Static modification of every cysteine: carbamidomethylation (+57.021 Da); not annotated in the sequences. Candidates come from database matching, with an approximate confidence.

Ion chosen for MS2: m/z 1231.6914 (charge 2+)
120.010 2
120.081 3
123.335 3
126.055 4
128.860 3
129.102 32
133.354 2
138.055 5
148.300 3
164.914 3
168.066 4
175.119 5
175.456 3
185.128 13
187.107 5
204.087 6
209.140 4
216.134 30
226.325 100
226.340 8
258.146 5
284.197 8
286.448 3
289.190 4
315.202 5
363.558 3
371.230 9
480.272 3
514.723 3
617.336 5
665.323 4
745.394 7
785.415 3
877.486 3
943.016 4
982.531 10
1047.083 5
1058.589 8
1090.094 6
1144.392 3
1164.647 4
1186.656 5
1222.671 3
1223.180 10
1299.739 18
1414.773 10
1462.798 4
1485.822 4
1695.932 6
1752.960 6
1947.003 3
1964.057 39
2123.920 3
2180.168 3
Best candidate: IAVSKPNGPLADLQSLLQSGAQVR
P(correct): 0.99
Could also be: none
Mods: none | Chemical formula: C107H184N32O34 | Matched intensity: 38% | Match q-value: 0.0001 | Protein match: 5'-3' exonuclease PLD3 (Pld3, Q5FVH2) | Protein positions: 163-186 | Species: Rattus norvegicus | Measured neutral mass: 2461.368 Da | Residues whose order the peaks leave open: I1-A2, P6-N7, P9-A11, S15-L17, S19-V23
Annotation: 175.12 is y1, 185.13 is b2, 258.15 is internal AVS, 284.20 is b3, 315.20 is internal VSK, 371.23 is b4, 617.34 is y6, 745.39 is y7, 982.53 is y19 2+, 1058.59 is y10, 1090.09 is y21 2+, 1186.66 is y11, 1223.18 is p-NH3 2+, 1299.74 is y12, 1414.77 is y13, 1695.93 is y16, 1752.96 is y17, 1964.06 is y19

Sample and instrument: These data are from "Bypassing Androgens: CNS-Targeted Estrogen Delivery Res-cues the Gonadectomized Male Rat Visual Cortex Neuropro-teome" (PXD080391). Biological source: Rattus norvegicus. Sample details: strain: Brown Norway; material: visual cortex. The sample was digested using trypsin. Mass spectrometer: Orbitrap Exploris 480.